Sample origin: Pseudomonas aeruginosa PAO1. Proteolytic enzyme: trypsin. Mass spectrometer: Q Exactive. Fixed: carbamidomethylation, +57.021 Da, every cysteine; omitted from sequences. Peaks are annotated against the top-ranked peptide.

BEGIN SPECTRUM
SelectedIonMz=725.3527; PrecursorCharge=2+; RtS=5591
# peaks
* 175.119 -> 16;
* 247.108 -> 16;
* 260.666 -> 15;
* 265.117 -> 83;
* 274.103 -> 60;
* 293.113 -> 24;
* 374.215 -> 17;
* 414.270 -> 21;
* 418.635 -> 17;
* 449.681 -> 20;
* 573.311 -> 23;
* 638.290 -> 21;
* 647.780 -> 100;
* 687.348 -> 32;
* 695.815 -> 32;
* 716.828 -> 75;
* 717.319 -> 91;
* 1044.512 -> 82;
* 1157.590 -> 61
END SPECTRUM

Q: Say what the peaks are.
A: 175.119 y1, 374.215 y3, 573.311 y5, 687.348 y6, 1044.512 y9, 1157.590 y10, 293.113 b2, 265.117 a2

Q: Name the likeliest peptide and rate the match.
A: EYLDELNAQAQR, probability 0.99

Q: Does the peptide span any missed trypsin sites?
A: No missed cleavages.

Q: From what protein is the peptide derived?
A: Probable transcriptional regulator (PA1504, Q9I3K8), residues 118 to 129.

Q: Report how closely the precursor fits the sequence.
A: The theoretical value, m/z 725.3521, yields a relative error of +0.9 ppm.